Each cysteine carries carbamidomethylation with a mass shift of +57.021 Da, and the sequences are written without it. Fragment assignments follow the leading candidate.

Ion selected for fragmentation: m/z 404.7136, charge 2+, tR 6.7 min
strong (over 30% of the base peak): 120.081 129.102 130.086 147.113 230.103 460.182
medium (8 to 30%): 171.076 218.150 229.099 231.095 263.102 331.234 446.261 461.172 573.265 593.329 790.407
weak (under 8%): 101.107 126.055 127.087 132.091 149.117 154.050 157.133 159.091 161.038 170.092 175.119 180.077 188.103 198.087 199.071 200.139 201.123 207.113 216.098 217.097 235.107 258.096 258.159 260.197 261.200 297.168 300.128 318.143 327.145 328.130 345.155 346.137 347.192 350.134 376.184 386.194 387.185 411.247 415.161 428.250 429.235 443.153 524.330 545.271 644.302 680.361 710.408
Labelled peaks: 147.113 is y1 +K, 218.150 is y2 +A, 331.234 is y3 +L, 446.261 is y4 +D, 593.329 is y5 +F, 297.168 is y5^2, 680.361 is y6 +S, 216.098 is b2 +QS, 129.102 is y1-H2O, 130.086 is y1-NH3, 200.139 is y2-H2O, 201.123 is y2-NH3, 428.250 is y4-H2O, 429.235 is y4-NH3, 198.087 is b2-H2O, 199.071 is b2-NH3, 345.155 is b3-H2O, 346.137 is b3-NH3, 460.182 is b4-H2O, 573.265 is b5-H2O, 644.302 is b6-H2O, 188.103 is a2, 207.113 is SF-CO internal, 217.097 is SF-H2O internal, 235.107 is SF internal, 263.102 is FD internal, 350.134 is SFD internal, 376.184 is FDL internal, 101.107 is imm. K, 120.081 is imm. F
Matches:
#1 QSFDLAK (confidence 99%)
Modified residues: none | Mass error: -0.0 ppm | Share of listed intensity explained: 73% | Bond coverage: 6 of 6 | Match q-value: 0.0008 | Observed mass: 807.413 Da | Residues the ladder does not order: none

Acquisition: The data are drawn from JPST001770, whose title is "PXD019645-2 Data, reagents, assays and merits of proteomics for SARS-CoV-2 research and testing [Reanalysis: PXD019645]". The study provides deep-scale proteomes of cell lines used in SARS-CoV-2 research (Calu-3, Caco-2, ACE2-transfected A549 and Vero E6) and follows proteome changes in Vero E6 cells on viral infection. It also builds spectral libraries for DIA and PRM assays of SARS-CoV-2 proteins. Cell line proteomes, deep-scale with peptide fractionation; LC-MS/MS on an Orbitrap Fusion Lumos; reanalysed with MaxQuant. The peptides come from proteins digested with trypsin. Acquired on Orbitrap Fusion Lumos.